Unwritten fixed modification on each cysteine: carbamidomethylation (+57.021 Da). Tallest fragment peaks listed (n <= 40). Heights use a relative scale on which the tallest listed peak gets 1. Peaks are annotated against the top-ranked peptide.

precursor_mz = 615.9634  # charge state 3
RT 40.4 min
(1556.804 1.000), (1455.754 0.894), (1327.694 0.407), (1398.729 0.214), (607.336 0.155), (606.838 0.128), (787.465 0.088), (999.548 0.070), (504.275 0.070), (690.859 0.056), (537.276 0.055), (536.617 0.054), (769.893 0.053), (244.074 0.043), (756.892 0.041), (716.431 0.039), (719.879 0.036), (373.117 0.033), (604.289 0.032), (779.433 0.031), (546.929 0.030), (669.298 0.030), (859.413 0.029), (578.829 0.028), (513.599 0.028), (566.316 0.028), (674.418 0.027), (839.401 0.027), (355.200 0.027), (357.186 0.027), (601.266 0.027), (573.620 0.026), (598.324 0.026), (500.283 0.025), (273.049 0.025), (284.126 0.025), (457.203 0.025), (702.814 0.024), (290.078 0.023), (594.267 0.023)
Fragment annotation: 284.126 [PDA internal] | 290.078 [b(2)] | 373.117 [b(3)-H2O] | 500.283 [y(9)(2+)] | 504.275 [y(4)] | 598.324 [y(11)-NH3(2+)] | 606.838 [y(11)(2+)] | 607.336 [y(11)(2+) iso1] | 690.859 [y(13)-H2O(2+)] | 716.431 [y(6)] | 769.893 [y(15)-H2O(2+)] | 787.465 [y(7)] | 999.548 [y(9)] | 1327.694 [y(12)] | 1398.729 [y(13)] | 1455.754 [y(14)] | 1556.804 [y(15)]
Top candidate: ECTGADGRPDAVITLDR, probability 0.99
Modifications: only the fixed ones
Molecular formula: C74H124N24O29S
Theoretical neutral mass: 1844.8687 Da
Mass error: -0.2 ppm
Intensity explained: 82%
Order not shown by the fragments: E1-C2, G7-R8, P9-D10, V12-I13, T14-R17

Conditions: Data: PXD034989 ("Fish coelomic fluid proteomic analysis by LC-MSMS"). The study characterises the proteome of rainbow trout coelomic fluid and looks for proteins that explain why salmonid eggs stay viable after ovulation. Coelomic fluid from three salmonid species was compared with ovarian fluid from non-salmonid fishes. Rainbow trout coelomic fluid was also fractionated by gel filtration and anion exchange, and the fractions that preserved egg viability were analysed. enzyme=trypsin. MS instrument: timsTOF Pro.